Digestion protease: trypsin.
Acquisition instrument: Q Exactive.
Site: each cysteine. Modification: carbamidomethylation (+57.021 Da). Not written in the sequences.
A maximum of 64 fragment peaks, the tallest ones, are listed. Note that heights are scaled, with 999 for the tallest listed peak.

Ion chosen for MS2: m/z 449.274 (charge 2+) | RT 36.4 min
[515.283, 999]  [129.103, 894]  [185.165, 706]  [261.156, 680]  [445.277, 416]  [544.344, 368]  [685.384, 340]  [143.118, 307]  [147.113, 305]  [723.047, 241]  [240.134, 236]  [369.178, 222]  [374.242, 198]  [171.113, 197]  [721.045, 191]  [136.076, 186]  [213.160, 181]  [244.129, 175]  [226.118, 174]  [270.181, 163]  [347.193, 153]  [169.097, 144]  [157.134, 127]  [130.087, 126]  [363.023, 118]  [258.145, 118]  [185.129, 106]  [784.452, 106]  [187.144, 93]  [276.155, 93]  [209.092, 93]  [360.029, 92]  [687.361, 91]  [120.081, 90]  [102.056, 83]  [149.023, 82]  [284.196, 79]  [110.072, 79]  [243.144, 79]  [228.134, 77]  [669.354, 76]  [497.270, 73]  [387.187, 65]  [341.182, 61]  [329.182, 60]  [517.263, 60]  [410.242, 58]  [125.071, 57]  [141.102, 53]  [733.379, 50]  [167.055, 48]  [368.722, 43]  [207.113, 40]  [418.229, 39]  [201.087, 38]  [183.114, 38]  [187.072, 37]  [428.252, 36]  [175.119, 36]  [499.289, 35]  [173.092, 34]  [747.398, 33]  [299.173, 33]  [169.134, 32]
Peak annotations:
147.113  y1+ +K
276.155  y2+ +E
347.193  y3+ +A
418.229  y4+ +A
515.283  y5+ +P
258.145  y5++
685.384  y7+ +GI
784.452  y8+ +V
213.160  b2+ +LV
270.181  b3+ +G
129.103  y1-H2O+
130.087  y1-NH3+
329.182  y3-H2O+
497.270  y5-H2O+
185.165  a2+
240.134  internal-PAA
369.178  internal-PAAE
102.056  E immonium
Match: LVGIPAAEK
Conf.: 99%
Modifications: none; Bonds covered: 8 of 8; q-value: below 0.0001; Observed mass: 896.533 Da; Order taken from the database: none
Apparently also in the isolation window: GIKEASTIVAINK, charge 3, m/z 448.60; its peaks: b2+ 171.113, y2+ 261.156, y3+ 374.242, b4+ 428.252, y4+ 445.277, b5+ 499.289, y5+ 544.344